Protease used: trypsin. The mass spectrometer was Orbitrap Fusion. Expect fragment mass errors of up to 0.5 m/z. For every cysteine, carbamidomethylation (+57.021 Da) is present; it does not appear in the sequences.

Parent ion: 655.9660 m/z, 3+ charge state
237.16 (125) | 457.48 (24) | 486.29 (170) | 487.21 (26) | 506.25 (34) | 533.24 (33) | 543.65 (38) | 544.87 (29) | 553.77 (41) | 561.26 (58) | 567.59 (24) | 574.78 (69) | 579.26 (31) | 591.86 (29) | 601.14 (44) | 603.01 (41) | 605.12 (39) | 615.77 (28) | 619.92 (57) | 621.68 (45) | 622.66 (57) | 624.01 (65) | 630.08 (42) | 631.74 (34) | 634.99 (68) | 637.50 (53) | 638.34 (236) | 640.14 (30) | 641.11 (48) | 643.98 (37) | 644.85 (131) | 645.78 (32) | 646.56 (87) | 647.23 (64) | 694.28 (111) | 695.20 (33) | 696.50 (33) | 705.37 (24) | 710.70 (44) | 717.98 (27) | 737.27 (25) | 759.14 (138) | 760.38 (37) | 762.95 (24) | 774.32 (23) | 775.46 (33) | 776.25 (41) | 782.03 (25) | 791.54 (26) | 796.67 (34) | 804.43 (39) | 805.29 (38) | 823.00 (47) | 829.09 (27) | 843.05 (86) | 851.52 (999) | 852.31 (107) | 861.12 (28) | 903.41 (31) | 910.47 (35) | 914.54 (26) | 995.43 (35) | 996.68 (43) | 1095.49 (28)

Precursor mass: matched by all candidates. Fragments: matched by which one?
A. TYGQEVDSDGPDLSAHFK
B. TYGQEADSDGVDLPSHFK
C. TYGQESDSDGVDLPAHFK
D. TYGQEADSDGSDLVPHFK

Option A.

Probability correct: 99%
Ions assigned:
ion	m/z
y16++	851.52
y9++	486.29
y14++	759.14
y12++	644.85
a2+	237.16
y13++	694.28
b5-H2O+	561.26
y15++	823.00
b17++	910.47
b9+	995.43
b5+	579.26
y8+	914.54